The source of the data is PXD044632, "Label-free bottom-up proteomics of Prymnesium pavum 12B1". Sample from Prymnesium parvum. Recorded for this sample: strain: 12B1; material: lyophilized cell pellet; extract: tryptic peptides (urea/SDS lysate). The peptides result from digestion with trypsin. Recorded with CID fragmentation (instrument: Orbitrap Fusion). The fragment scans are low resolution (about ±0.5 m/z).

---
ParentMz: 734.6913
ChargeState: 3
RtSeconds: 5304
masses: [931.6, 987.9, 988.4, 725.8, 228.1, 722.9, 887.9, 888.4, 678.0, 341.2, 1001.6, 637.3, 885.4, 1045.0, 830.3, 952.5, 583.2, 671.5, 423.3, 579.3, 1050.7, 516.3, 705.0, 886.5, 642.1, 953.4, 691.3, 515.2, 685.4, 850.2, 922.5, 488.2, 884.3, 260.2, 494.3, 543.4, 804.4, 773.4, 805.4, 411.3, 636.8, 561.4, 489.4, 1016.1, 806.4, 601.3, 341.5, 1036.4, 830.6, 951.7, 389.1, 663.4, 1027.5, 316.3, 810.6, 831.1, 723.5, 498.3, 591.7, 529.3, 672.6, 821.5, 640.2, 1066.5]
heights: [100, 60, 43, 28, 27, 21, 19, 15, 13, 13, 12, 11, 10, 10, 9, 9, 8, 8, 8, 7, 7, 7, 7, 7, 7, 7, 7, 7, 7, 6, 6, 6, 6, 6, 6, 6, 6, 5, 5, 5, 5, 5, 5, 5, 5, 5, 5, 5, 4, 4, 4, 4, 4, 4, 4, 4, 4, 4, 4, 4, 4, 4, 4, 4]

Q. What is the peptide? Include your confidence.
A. LNLSDNC[Carbamidomethyl]IDRPSELADELK (0.99)

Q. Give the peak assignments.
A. 228.1 (b2+), 260.2 (y2+), 341.2 (b3+), 389.1 (y3+), 543.4 (b5+), 579.3 (y10++), 601.3 (b10++), 637.3 (y11++), 640.2 (b6-NH3+), 773.4 (y13++), 830.3 (y14++), 887.9 (y15++), 931.6 (y16++), 987.9 (y17++), 1001.6 (y9+), 1045.0 (y18++)